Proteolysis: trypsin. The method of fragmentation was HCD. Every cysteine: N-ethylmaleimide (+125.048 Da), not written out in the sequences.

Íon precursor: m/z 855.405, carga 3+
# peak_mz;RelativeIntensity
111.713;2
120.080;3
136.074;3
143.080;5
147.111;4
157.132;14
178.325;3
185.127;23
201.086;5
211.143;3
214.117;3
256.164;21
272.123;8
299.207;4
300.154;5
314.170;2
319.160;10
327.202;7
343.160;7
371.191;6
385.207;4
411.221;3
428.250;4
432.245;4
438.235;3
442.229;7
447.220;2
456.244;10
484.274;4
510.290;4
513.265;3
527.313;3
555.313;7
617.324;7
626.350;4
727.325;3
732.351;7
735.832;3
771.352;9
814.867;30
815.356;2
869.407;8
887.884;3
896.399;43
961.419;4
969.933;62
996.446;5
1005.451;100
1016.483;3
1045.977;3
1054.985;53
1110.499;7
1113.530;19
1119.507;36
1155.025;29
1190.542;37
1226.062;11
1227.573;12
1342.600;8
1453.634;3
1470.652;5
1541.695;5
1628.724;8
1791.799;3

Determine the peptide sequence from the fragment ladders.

Precursor neutral mass is 2563.193 Da (m/z 855.405, charge state 3+).

y ladder as read from the C-terminus, with water plus a proton (19.018) as the base:
y1 147.111: +128.093 = K
y3 319.160: +172.049 = perhaps D + G (order unknown)
y4 432.245: +113.085 = L/I
y6 617.324: +185.079 = perhaps A + N, or G + Q (order unknown)
y7 732.351: +115.027 = D
y8 869.407: +137.056 = H
y9 1016.483: +147.076 = F
y10 1113.530: +97.047 = P
y11 1227.573: +114.043 = N
y12 1342.600: +115.027 = D
y13 1470.652: +128.052 = Q
y14 1541.695: +71.043 = A
y15 1628.724: +87.029 = S
y16 1791.799: +163.075 = Y
Going from the last y ion to the whole peptide (MH+): 772.40 = an unread stretch

Reading from the N-terminal end, the b series starts at a proton (1.007):
b2 185.127: +184.120 = perhaps A + L/I (order unknown)
b3 256.164: +71.037 = A
b4 327.202: +71.038 = A
b5 456.244: +129.042 = E
b6 555.313: +99.069 = V
b7 626.350: +71.037 = A

From b 626.350, y 1791.799 and the neutral mass: 147.06 = F

These singly charged ions give only part of the sequence: {184.120}AAEVAFYSAQDNPFHD{185.079}L{172.049}K. L stands for leucine or isoleucine, which have the same mass.

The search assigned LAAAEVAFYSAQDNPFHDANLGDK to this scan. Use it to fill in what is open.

184.120 = LA (calculated 184.121)
185.079 = AN (calculated 185.080)
172.049 = GD (calculated 172.048)
Its calculated mass is 2563.198 Da, and the precursor gives 2563.193.

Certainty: 99%
Annotated peaks: 120.080 (imm(F)), 136.074 (imm(Y)), 143.080 (internal AA), 147.111 (y1), 157.132 (a2), 185.127 (b2), 201.086 (internal AE), 214.117 (internal AAA), 256.164 (b3), 272.123 (internal AAE), 299.207 (a4), 300.154 (internal AEV), 319.160 (y3), 327.202 (b4), 343.160 (internal AAAE), 371.191 (internal AAEV), 428.250 (a5), 432.245 (y4), 438.235 (b5-18), 447.220 (internal EVAF), 456.244 (b5), 555.313 (b6), 617.324 (y6), 626.350 (b7), 727.325 (y13-17^2), 732.351 (y7), 735.832 (y13^2), 771.352 (y14^2), 814.867 (y15^2), 869.407 (y8), 887.884 (y16-17^2), 896.399 (y16^2), 961.419 (y17-17^2), 969.933 (y17^2), 996.446 (y18-18^2), 1005.451 (y18^2), 1016.483 (y9), 1045.977 (y19-18^2), 1054.985 (y19^2), 1110.499 (y20-18^2), 1113.530 (y10), 1119.507 (y20^2), 1155.025 (y21^2), 1190.542 (y22^2), 1226.062 (y23^2), 1227.573 (y11), 1342.600 (y12), 1453.634 (y13-17), 1470.652 (y13), 1541.695 (y14), 1628.724 (y15), 1791.799 (y16)